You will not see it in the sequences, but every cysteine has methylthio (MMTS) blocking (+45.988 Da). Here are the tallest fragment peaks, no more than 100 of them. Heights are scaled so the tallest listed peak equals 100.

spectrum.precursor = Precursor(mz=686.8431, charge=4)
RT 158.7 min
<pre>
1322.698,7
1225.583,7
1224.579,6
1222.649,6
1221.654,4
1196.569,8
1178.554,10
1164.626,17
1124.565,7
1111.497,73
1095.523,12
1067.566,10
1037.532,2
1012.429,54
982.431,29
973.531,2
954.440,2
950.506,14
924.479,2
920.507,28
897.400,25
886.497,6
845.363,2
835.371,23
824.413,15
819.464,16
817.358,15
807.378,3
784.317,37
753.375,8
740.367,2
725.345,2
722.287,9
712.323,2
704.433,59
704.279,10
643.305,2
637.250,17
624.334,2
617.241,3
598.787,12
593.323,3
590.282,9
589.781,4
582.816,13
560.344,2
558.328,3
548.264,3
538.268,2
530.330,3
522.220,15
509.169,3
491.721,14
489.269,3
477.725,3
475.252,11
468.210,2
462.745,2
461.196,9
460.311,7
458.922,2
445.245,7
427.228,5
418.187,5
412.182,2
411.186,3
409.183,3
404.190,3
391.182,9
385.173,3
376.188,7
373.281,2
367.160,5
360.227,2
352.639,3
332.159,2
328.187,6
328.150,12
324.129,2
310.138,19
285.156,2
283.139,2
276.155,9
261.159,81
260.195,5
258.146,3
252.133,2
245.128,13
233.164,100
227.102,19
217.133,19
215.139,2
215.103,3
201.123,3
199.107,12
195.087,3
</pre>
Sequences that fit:
1. GHEHSSSIFITPETGPFTDPFSLIK: 99%
Modifications: none
Formula: C126H186N30O39
Theoretical neutral mass: 2743.3493 Da
Source protein: Myosin-2 (MYO2, P19524)
Residues: 1514-1538
Observed mass: 2743.343 Da
Order not fixed by the main ion series: G1-H2, H4-S7, P12-E13, P20-F21, I24-K25
Fragment matches: y6 (704.433); b9 (982.431); y8 (920.507); b8 (835.371); y10 (1164.626); y7 (819.464); b8-18 (817.358); b9^2 (491.721); y10^2 (582.816); b10 (1095.523); b11^2 (598.787); b9^3 (328.150); y9 (1067.566); b11-18 (1178.554); b7-18 (704.279); b7 (722.287); b11 (1196.569); y4 (460.311); y12 (1322.698); int PFSL (445.245); b8^2 (418.187); y2 (260.195); y11 (1221.654); b11-18^2 (589.781); b7-18^2 (352.639); int PETG (385.173); b2 (195.087); b8-18^2 (409.183); b10^2 (548.264); b6-18 (617.241); int PFSLI (558.328); a8 (807.378); int PFS (332.159); b18-18^2 (954.440); b3 (324.129); y3 (373.281)
Apparently also in the isolation window: FLVDIFDMDEK, charge 2, m/z 686.33; its peaks: b2 (261.159); y2 (276.155); b3 (360.227); y3 (391.182); b4 (475.252); y4 (522.220); y5 (637.250); y6 (784.317); y7 (897.400); y8 (1012.429); y9 (1111.497); y10 (1224.579)

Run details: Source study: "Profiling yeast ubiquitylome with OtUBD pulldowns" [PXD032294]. The biological material was derived from Saccharomyces cerevisiae. Recorded for this sample: material: whole cell lysate, affinity pulldown eluate; medium: YPD; time: mid-exponential phase. The sample was digested using trypsin. Tandem mass spectra were obtained on Q Exactive.